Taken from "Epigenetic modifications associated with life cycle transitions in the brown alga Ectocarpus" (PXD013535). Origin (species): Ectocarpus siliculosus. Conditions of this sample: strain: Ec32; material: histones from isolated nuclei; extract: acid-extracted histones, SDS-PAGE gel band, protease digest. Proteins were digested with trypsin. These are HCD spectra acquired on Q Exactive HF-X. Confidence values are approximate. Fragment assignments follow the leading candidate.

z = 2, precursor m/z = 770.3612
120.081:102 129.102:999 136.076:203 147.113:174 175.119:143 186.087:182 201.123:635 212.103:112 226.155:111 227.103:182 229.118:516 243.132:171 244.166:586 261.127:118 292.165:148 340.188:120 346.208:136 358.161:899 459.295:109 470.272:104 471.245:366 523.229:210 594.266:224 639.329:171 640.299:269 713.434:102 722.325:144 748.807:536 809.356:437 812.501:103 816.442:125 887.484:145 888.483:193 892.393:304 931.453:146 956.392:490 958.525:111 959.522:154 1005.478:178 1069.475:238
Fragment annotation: 175.119 y1, 523.229 y4, 594.266 y5, 722.325 y6, 809.356 y7, 956.392 y8, 1069.475 y9, 229.118 b2, 358.161 b3, 471.245 b4, 892.393 y8-CH4SO, 1005.478 y9-CH4SO, 201.123 a2, 243.132 internal-IE, 261.127 internal-IM[Oxidation]
Plausible peptides:
#1 DIELIM[Oxidation]SQASC[Carbamidomethyl]TR	99%
Formula: C61H106N18O24S2; Monoisotopic mass: 1538.7069 Da; Precursor mass error: +0.6 ppm; Share of listed intensity explained: 49%; Bond coverage: 9 of 12; Neutral mass: 1538.708 Da; Order taken from the database: D1-I2, S10-T12